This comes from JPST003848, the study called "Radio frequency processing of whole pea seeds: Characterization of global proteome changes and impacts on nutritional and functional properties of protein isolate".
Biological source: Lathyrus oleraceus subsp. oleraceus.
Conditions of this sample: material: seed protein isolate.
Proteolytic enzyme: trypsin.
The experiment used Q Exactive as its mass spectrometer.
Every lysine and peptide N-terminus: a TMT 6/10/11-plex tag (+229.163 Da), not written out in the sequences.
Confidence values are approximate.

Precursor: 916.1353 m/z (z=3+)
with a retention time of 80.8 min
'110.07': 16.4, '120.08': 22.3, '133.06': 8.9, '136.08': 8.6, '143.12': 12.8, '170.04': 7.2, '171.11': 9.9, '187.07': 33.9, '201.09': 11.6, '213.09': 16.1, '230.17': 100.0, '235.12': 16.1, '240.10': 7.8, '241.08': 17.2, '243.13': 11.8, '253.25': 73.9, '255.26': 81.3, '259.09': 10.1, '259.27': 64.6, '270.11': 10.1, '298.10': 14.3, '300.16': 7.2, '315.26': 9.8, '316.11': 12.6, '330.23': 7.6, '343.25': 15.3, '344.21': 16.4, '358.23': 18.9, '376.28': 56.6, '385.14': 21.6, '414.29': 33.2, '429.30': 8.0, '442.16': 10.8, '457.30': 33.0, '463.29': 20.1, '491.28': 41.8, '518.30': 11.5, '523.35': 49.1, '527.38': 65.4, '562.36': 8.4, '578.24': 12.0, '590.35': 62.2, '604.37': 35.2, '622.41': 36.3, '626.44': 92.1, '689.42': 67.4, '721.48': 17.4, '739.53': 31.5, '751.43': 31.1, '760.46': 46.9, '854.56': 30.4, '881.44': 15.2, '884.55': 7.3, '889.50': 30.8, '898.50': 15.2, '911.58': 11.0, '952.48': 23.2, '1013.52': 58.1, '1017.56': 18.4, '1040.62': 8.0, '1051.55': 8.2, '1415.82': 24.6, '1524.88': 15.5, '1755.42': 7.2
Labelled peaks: 881.44 y6 | 952.48 y7 +A | 1051.55 y8 +V | 358.23 b1 +Q | 457.30 b2 +V | 604.37 b3 +F | 751.43 b4 +F | 898.50 b5 +F | 1013.52 b6 +D | 330.23 a1 | 429.30 a2 | 120.08 immonium F | 230.17 whole tag
First choice: QVFFFDPDGNGLEVASKEDSS (90%)
Modified residues: only the fixed ones
Theoretical neutral mass: 2745.3539 Da
Mass error: +11.0 ppm
Backbone bonds with an ion: 9 of 20
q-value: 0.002
Protein: VOC domain-containing protein (KIW84_046429, A0A9D4XQY0)
Taxon: Pisum sativum
Measured neutral mass: 2745.384 Da
Order taken from the database: P7-E13, S16-S21